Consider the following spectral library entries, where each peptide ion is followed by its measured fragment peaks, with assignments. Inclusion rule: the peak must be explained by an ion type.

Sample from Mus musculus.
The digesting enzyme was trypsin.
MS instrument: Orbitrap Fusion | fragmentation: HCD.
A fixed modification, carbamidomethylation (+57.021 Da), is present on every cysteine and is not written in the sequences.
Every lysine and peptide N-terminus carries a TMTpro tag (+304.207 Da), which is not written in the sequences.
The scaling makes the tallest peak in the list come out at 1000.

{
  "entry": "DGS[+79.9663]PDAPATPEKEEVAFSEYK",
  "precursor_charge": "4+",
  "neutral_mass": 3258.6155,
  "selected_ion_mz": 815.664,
  "peaks": [[451.321, 1000, "y1"], [927.380, 950, "b6"], [614.383, 787, "y2"], [830.468, 573, "y4"], [829.397, 559, "b6-H3PO4"], [270.146, 499, "internal PAT"], [546.287, 493, "b3-H3PO4"], [856.340, 410, "b5"], [1032.564, 401, "y12^2"], [420.242, 372, "b1"], [136.076, 322, "Y immonium"], [1048.562, 285, "y6"], [758.371, 283, "b5-H3PO4"], [917.494, 279, "internal PEKEE"], [305.214, 262, "whole tag"], [743.429, 226, "y3"], [120.082, 204, "F immonium"], [977.533, 200, "y5"], [1016.555, 170, "internal PEKEEV"], [252.133, 160, "internal PAT-H2O"], [459.252, 132, "b2-H2O"]]
}
Estimated probability: 0.99

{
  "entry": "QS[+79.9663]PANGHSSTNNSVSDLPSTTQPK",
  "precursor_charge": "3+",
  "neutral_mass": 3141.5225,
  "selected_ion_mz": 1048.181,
  "peaks": [[548.373, 1000, "y2"], [1062.612, 534, "y7"], [502.295, 355, "b2-H3PO4"], [984.426, 162, "b16^2"], [935.432, 153, "b16-H3PO4^2"], [451.319, 110, "y1"], [777.481, 103, "y4"], [659.406, 97, "y3-NH3"], [975.919, 95, "b16-NH3^2"], [878.530, 94, "y5"], [433.275, 87, "b1"], [824.862, 84, "b13-H2O^2"], [926.925, 83, "b15^2"], [305.215, 81, "whole tag"], [1377.750, 80, "y10"], [784.873, 76, "b13-H3PO4^2"], [1015.531, 75, "prec-H3PO4^3"], [918.417, 74, "b15-H2O^2 iso1"], [658.419, 66, "y3-H2O"], [741.359, 64, "b12-H3PO4^2"], [768.355, 64, "b4"], [1175.702, 64, "y8"], [991.984, 60, "b17-H3PO4^2"], [790.347, 60, "b12^2"], [676.436, 54, "y3"], [965.561, 53, "y6"], [515.245, 53, "internal PSTTQ"], [917.918, 48, "b15-H2O^2"], [531.811, 48, "y7^2"], [110.072, 46, "H immonium"], [874.891, 44, "b14-NH3^2"], [784.430, 44, "b5-H3PO4"], [533.273, 44, "b8-H3PO4^2"], [978.507, 43, "b7-H3PO4"], [1076.487, 40, "b7"], [874.386, 38, "b14-H2O^2"], [1290.732, 37, "y9"], [733.332, 35, "b11^2"], [882.404, 34, "b5"], [1040.953, 33, "b17^2"], [1045.586, 32, "y7-NH3"], [1044.609, 31, "y7-H2O"], [833.867, 30, "b13^2"], [781.846, 30, "b12-NH3^2"]]
}
Estimated probability: 0.99

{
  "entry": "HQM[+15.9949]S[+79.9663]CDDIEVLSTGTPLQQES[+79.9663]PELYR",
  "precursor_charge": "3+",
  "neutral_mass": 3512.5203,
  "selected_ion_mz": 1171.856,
  "peaks": [[758.793, 1000, "b9^2"], [637.729, 904, "b7^2"], [709.803, 560, "b9-H3PO4^2"], [677.363, 491, "y5"], [1341.677, 377, "y11-H3PO4"], [588.740, 355, "b7-H3PO4^2"], [694.270, 348, "b8^2"], [808.328, 310, "b10^2"], [442.273, 238, "b1"], [175.119, 220, "y1"], [338.183, 178, "y2"], [1440.662, 157, "y11 iso1"], [1499.754, 138, "y13-H3PO4"], [1439.660, 121, "y11"], [570.333, 115, "b2"], [1003.485, 112, "y8-H3PO4"], [645.284, 111, "b8-H3PO4^2"], [875.426, 99, "y7-H3PO4"], [746.386, 91, "y6-H3PO4"], [844.361, 90, "y6"], [1084.445, 88, "y8-NH3"], [1212.495, 88, "y9-NH3"], [720.332, 86, "y11^2"], [451.267, 81, "y3"], [1600.794, 81, "y14-H3PO4"], [339.203, 79, "internal PLQ"], [1687.838, 73, "y15-H3PO4"], [786.387, 70, "b4-H3PO4"], [305.213, 63, "whole tag"], [1418.591, 61, "b9-H3PO4"], [473.712, 60, "b5-H3PO4^2"], [580.217, 57, "b6^2"], [414.278, 54, "a1"], [629.216, 48, "b7-NH3^2"], [211.145, 45, "internal PL"]]
}
Estimated probability: 0.99